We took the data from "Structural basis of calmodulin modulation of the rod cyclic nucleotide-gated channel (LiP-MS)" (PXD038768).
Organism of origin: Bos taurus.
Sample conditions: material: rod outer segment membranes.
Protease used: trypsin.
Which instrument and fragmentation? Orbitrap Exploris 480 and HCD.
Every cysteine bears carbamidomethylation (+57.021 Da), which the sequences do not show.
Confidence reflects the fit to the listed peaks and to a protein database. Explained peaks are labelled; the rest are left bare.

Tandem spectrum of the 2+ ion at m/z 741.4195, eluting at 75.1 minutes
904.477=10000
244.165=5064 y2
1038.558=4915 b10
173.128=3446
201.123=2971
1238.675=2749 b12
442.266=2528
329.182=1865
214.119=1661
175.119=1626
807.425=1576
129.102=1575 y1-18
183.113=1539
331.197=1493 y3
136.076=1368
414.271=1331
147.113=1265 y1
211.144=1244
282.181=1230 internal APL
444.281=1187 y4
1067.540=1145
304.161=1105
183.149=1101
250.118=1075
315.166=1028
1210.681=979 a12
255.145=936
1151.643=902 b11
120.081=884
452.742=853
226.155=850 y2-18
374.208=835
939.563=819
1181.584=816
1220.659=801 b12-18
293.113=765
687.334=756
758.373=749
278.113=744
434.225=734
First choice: SAPLRLEGVDISPK
Estimated confidence: 0.90
Competing matches: none found
PTMs: none; Elemental formula: C65H112N18O21; Theoretical neutral mass: 1480.8249 Da; Error: -0.3 ppm; Explained intensity: 34%; Species: Bos taurus; Neutral mass: 1480.824 Da